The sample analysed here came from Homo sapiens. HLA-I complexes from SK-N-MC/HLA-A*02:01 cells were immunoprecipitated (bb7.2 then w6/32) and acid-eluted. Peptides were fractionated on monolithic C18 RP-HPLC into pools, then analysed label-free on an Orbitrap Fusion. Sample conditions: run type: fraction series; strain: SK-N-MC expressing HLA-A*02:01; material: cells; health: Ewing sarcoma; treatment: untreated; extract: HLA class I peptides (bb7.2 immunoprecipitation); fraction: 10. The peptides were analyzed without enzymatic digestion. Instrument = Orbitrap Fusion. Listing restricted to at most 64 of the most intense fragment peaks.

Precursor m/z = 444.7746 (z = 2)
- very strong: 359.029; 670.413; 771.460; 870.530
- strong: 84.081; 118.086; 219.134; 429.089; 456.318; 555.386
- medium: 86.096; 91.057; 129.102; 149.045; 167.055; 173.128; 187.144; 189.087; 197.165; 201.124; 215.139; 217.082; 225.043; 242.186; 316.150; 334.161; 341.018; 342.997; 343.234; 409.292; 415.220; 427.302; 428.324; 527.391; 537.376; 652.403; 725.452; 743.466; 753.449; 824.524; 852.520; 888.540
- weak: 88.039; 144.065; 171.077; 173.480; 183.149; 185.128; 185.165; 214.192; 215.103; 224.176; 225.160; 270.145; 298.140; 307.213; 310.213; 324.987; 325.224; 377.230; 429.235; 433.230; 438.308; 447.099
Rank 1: KLTIVDTV, very high, 99%
Monoisotopic mass: 887.5328 Da | Protein: Septin-11 (SEPTIN11, Q9NVA2) | Position in protein: 95-102 | Organism: Homo sapiens | Observed mass: 887.535 Da
Ion assignments: K-NH3 immonium = 84.08, L/I immonium = 86.10, D immonium = 88.04, y1 = 118.09, LT-CO internal = 187.14, DT-CO internal = 189.09, y2-H2O = 201.12, a2 = 214.19, VD internal = 215.10, LT internal = 215.14, DT internal = 217.08, y2 = 219.13, b2-H2O = 224.18, b2-NH3 = 225.16, b2 = 242.19, y3-H2O = 316.15, b3-H2O = 325.22, y3 = 334.16, b3 = 343.23, b7-H2O^2 = 377.23, y4-H2O = 415.22, a4 = 428.32, TIVD internal = 429.24, y4 = 433.23, b4-H2O = 438.31, b4 = 456.32, a5 = 527.39, b5-H2O = 537.38, b5 = 555.39, b6-H2O = 652.40, b6 = 670.41, a7 = 743.47, b7-H2O = 753.45, b7 = 771.46, precursor = 888.54